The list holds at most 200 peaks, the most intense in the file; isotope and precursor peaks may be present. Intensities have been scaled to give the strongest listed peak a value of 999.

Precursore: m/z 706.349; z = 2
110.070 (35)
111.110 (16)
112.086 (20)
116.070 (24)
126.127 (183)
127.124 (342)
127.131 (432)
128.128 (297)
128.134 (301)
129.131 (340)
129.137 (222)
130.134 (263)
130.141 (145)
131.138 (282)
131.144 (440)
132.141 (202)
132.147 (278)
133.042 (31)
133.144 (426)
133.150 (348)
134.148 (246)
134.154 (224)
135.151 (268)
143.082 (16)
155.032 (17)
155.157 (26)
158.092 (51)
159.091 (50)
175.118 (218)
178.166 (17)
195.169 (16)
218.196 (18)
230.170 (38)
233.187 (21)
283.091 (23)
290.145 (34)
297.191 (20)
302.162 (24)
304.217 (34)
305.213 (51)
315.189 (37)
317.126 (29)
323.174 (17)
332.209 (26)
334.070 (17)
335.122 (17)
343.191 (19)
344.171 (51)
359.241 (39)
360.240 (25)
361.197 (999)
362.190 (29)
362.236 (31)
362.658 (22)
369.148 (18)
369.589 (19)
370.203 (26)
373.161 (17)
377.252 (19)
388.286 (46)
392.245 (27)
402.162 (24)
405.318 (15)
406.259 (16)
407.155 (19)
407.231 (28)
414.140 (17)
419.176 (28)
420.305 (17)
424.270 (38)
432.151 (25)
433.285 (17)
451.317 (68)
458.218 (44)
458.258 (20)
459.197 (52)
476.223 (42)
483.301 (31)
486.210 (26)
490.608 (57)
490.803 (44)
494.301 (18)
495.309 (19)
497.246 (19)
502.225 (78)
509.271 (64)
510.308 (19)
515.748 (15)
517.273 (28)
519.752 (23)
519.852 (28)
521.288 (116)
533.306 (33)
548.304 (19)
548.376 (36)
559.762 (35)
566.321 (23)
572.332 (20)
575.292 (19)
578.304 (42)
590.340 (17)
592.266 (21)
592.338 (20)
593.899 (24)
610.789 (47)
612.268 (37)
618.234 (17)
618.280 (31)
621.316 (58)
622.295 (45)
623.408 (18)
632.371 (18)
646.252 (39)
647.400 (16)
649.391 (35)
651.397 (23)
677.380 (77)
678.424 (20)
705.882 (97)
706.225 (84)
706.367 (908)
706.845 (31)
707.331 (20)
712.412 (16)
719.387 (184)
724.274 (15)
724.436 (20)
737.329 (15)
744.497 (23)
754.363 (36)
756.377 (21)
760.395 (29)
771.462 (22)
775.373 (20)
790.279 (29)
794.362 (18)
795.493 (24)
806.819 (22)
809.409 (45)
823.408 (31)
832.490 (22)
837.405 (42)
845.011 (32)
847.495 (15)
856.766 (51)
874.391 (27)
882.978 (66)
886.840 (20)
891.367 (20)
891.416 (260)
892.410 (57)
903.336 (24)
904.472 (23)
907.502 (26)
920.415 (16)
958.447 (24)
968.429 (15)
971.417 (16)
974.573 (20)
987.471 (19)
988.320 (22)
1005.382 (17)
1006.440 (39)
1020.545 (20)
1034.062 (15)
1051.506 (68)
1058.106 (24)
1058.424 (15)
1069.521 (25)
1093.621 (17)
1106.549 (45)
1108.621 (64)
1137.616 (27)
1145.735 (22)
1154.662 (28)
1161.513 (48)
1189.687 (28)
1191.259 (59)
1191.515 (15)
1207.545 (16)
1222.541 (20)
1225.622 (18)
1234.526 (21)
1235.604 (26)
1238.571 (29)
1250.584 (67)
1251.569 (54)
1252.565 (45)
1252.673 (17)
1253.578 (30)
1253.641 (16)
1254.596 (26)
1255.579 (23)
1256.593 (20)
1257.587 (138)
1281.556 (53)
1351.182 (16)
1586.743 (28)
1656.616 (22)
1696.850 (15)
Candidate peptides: {"(tmtpro)-TN(deam)GVC(cam)VDWR": "confident"}
PTMs: a TMTpro tag on the N-terminus, deamidation on N2 and carbamidomethylation on C5
Molecular formula: C54[13C]7H95N15[15N]2O19S
Calculated mass: 1410.6886 Da
Share of listed intensity explained: 58%
Backbone bonds with an ion: 8 of 8
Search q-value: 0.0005
Organism: Homo sapiens
Precursor neutral mass: 1410.683 Da
Residues the ladder does not order: none
Peak assignments:
361.197 y2
131.144 reporter ion
127.131 reporter ion
133.144 reporter ion
133.150 reporter ion
127.124 reporter ion
129.131 reporter ion
128.134 reporter ion
128.128 reporter ion
131.138 reporter ion
132.147 reporter ion
135.151 reporter ion
130.134 reporter ion
891.416 y7
134.148 reporter ion
134.154 reporter ion
129.137 reporter ion
175.118 y1
132.141 reporter ion
126.127 reporter ion
130.141 reporter ion
521.288 b2
677.380 b4
1051.506 b7
459.197 y3-NH3
158.092 y1-NH3
305.213 intact tag
344.171 y2-NH3
159.091 W immonium
809.409 a5
458.218 y3-H2O
578.304 b3
837.405 b5
476.223 y3
1006.440 y8
133.042 C(cam) immonium
317.126 internal GVC(cam)
874.391 y7-NH3
432.151 internal N(deam)GVC(cam)
112.086 R-NH3 immonium
575.292 y4
406.259 b1

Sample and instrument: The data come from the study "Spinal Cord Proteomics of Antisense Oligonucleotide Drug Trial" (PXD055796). The sample under study is from Homo sapiens. Sample conditions: run type: fraction series; material: spinal cord tissue; extract: high-pH reversed-phase peptide fraction; fraction: 57. The digestion used trypsin. Spectra from Orbitrap Astral, fragmentation method HCD.